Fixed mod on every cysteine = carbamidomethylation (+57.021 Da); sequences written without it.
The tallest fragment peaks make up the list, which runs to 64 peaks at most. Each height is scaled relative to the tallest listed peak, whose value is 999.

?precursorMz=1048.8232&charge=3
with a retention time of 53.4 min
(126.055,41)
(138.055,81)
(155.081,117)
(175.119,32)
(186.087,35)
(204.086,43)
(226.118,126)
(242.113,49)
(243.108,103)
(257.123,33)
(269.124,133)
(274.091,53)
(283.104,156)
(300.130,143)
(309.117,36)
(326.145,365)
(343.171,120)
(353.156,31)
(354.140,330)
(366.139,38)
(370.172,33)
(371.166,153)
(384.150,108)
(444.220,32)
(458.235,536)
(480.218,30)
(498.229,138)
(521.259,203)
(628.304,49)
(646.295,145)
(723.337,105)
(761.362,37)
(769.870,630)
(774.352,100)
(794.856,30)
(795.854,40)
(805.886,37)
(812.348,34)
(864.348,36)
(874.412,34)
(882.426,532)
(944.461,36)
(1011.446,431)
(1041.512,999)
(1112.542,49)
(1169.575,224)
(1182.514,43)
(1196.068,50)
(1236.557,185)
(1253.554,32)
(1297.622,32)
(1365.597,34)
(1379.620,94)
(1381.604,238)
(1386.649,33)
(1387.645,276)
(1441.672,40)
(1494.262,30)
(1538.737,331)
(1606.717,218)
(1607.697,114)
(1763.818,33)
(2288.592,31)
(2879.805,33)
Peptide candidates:
* GANGAPGNDGAKGDAGAPGAPGSQGAPGLQGMPGER (99%)
Modified residues: none; Monoisotopic mass: 3143.4439 Da; Precursor error: +1.2 ppm; Matched intensity: 77%; Backbone bonds with an ion: 19 of 35; Protein: Collagen alpha-1(I) chain (COL1A1, P02452); Location: 698-733; Organism: Homo sapiens; Precursor neutral mass: 3143.448 Da; Order not fixed by the main ion series: G1-N3, P6-D9, G10-D14, G16-A17, P18-A20, G22-S23, G31-M32, P33-E35
Fragment ions: [(155.081, "int. PG"), (175.119, "y1+"), (186.087, "int. AN"), (226.118, "int. GAP"), (242.113, "int. PGS"), (243.108, "b3+"), (257.123, "int. QGA"), (269.124, "int. PGN"), (283.104, "b4-NH3+"), (300.130, "b4+"), (343.171, "y3-H2O+"), (353.156, "b5-H2O+"), (354.140, "b5-NH3+"), (370.172, "int. PGSQ"), (371.166, "b5+"), (384.150, "int. PGND"), (444.220, "y8++"), (458.235, "y4+"), (498.229, "int. PGSQGA"), (521.259, "y10++"), (646.295, "y6+"), (761.362, "y16-NH3++"), (769.870, "y16++"), (774.352, "y7+"), (794.856, "b20-H2O++"), (864.348, "b11-H2O+"), (882.426, "y19++"), (944.461, "y9+"), (1041.512, "y10+"), (1112.542, "y11+"), (1169.575, "y12+"), (1182.514, "b14+"), (1196.068, "y27++"), (1253.554, "b15+"), (1297.622, "y13+"), (1381.604, "b17+"), (1387.645, "y31++"), (1441.672, "y15+"), (1538.737, "y16+"), (1606.717, "b20+")]

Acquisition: Taxonomy: Homo sapiens. Sample conditions: method: strong cation exchange fractionation; extract: strong cation exchange peptide fraction; fraction: SCX fraction 3. The proteins were cleaved with trypsin. Frag. method: HCD.